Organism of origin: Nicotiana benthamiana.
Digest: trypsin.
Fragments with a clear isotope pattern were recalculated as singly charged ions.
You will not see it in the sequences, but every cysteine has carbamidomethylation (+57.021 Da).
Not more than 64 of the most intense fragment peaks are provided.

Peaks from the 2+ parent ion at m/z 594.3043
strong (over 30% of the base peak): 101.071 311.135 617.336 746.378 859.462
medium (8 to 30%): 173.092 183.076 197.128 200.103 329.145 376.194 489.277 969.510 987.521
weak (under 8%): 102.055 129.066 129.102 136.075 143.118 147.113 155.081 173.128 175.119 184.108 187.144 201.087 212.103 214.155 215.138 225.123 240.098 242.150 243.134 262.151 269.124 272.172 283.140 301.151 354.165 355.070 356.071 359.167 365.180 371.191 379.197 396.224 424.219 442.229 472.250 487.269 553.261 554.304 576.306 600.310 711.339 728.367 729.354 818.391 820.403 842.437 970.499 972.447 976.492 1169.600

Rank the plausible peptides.
EAQIEQLNSR
ID confidence: confident

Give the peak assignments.
y6+ = 746.378, y7+ = 859.462, b3-H2O+ = 311.135, y5+ = 617.336, imm Q = 101.071, y8-H2O+ = 969.510, b3+ = 329.145, y4+ = 489.277, y3+ = 376.194, b2-H2O+ = 183.076, y8+ = 987.521, AQ internal = 200.103, a2+ = 173.092, y1+ = 175.119, y2+ = 262.151, y6-H2O+ = 728.367, y6-NH3+ = 729.354, b4-H2O+ = 424.219, b2+ = 201.087, a1+ = 102.055, y5-NH3+ = 600.310, y8-NH3+ = 970.499, QI-CO internal = 214.155, IE internal = 243.134, b4+ = 442.229, y7-NH3+ = 842.437, QIE internal = 371.191, IE-H2O internal = 225.123, QI internal = 242.150, y3-NH3+ = 359.167, b5-H2O+ = 553.261, IE-CO internal = 215.138, y6-NH3++ = 365.180, a3+ = 301.151, y4-NH3+ = 472.250

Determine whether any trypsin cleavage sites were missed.
Zero.

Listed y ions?
y1, y2, y3, y4, y5, y6, y7 and y8.